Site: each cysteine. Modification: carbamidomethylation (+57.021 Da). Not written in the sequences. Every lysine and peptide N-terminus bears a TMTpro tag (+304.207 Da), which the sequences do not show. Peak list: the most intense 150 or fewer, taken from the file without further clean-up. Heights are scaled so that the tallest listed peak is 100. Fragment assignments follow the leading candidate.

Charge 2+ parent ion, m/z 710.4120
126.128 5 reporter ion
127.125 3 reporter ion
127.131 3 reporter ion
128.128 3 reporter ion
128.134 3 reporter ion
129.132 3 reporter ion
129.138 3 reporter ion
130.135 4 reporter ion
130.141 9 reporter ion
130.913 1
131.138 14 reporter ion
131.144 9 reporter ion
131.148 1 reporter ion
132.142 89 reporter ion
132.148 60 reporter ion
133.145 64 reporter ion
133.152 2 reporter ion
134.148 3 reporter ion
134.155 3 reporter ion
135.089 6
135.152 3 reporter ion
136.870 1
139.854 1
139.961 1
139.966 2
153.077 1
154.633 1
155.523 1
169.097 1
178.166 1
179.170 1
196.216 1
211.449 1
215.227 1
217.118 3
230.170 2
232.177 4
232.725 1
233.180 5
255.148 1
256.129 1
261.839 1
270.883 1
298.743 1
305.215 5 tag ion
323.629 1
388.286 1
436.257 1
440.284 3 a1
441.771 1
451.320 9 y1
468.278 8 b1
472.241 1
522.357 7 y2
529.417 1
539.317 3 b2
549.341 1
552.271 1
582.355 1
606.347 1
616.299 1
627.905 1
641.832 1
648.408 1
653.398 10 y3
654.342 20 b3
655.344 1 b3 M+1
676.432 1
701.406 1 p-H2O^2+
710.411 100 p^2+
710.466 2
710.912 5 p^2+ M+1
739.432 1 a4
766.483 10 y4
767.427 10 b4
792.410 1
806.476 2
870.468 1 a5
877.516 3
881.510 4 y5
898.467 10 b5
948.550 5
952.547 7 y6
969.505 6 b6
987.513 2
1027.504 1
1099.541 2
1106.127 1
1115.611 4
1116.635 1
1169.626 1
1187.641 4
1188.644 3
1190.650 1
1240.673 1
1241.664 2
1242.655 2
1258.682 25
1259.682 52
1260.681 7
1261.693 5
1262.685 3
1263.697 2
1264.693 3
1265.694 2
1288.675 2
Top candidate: YADIMAK
Conf.: 99%
Also possible: -
PTMs: only the fixed ones; Error: +0.4 ppm; Matched intensity: 74%; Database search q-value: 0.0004; Neutral mass: 1418.809 Da; Peptide ends: one end was not made by the enzyme; Order taken from the database: none

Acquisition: Source organism: Mus musculus. Recorded for this sample: extract: streptavidin-enriched biotinylated proteins; fraction: fraction 7. Protein cleavage by trypsin. Fragmentation = HCD.